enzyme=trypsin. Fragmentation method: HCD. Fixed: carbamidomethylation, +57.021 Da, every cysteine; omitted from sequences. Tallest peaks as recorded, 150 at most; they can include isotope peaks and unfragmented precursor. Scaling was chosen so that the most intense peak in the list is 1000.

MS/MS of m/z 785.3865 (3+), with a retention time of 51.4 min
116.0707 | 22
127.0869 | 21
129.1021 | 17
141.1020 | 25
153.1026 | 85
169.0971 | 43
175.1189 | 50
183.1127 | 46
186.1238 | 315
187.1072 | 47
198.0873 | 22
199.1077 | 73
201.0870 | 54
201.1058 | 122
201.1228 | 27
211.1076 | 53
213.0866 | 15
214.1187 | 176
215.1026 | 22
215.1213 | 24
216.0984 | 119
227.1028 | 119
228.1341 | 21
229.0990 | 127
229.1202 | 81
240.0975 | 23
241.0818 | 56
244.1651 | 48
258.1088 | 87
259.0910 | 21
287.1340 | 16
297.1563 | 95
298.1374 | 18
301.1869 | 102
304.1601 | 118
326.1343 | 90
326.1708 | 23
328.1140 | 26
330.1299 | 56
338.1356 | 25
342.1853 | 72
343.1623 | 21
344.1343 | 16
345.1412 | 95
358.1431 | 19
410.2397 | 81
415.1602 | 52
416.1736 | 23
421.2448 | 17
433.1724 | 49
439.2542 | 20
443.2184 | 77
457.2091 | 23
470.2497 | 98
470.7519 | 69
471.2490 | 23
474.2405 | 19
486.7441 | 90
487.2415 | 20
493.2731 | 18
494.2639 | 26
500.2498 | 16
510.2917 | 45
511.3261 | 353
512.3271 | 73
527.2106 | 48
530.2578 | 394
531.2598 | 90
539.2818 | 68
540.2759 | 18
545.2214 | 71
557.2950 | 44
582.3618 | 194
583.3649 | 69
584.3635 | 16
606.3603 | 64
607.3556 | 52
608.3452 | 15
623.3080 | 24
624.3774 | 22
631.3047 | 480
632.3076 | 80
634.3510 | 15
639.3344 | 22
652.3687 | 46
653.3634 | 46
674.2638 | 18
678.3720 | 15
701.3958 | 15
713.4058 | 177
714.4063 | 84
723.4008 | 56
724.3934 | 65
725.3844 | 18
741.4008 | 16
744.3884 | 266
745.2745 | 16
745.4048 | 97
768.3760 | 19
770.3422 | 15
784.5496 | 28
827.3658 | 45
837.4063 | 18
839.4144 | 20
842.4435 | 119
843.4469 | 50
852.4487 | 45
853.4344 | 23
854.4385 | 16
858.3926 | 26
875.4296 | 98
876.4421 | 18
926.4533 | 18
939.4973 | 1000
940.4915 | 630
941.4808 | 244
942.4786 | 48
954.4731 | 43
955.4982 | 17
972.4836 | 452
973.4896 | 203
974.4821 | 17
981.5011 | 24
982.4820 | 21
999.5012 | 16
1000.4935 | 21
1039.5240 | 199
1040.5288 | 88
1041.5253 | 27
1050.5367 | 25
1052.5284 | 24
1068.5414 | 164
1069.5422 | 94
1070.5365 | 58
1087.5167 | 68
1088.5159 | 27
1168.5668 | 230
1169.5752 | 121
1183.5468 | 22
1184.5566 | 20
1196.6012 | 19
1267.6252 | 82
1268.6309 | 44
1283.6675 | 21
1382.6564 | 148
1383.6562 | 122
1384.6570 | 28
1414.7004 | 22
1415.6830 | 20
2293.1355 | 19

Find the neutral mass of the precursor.
Neutral mass: 2353.138 Da; formula: (m/z − 1.00728) × 3.

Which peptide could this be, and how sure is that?
[Gln->pyro-Glu]-QYGTISHGIVEVDPMLTPEER (prob. 0.99)

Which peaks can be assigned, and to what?
y5 631.3047, y8 972.4836, y4 530.2578, y6 744.3884, b11 1168.5668, y8 iso1 973.4896, b10 1039.5240, b13 1382.6564, b13 iso1 1383.6562, b11 iso1 1169.5752, y2 304.1601, y7 875.4296, y8++ 486.7441, y4 iso1 531.2598, b10 iso1 1040.5288, b12 1267.6252, y5 iso1 632.3076, int. PML 342.1853, y9 1087.5167, b4-H2O 415.1602, y1 175.1189, b4 433.1724, b8 827.3658, b12 iso1 1268.6309, y8-H2O 954.4731, b13 iso2 1384.6570, y9 iso1 1088.5159, b10 iso2 1041.5253, y7-NH3 858.3926, int. DPML 457.2091, y3-NH3 416.1736, y12 1414.7004, y8++ iso1 487.2415, y2-NH3 287.1340, b7 770.3422